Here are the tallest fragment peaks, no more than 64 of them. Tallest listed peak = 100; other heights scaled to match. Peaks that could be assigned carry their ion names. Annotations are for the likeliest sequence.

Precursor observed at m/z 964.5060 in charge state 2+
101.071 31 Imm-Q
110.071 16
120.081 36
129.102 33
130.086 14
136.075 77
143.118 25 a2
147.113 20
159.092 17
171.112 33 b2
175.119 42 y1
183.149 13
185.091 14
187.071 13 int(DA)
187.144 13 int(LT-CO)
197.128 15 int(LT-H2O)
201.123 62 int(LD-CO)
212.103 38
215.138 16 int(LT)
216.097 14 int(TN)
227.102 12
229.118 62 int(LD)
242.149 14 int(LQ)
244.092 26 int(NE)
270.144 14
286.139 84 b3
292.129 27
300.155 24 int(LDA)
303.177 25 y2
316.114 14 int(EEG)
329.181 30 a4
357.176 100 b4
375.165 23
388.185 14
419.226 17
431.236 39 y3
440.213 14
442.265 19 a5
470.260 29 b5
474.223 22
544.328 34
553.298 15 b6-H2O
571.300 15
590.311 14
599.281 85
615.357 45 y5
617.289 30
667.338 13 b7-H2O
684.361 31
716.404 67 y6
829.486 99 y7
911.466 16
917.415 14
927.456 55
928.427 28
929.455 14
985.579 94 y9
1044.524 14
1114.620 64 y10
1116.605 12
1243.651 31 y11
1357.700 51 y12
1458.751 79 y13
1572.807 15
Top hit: GLDALTNEEGVLTALQQR
Assignment confidence: confident
Mods: none
Theoretical neutral mass: 1927.0011 Da
Precursor mass error: -1.9 ppm
Share of listed intensity explained: 62%
Bonds covered: 14 of 17
Observed mass: 1926.997 Da
Order not shown by the fragments: G1-L2, G10-V11, A14-L15

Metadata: The biological source of the sample is Drosophila melanogaster. The proteins underwent trypsin digestion. Fragmentation was carried out by HCD, with Q Exactive as the instrument.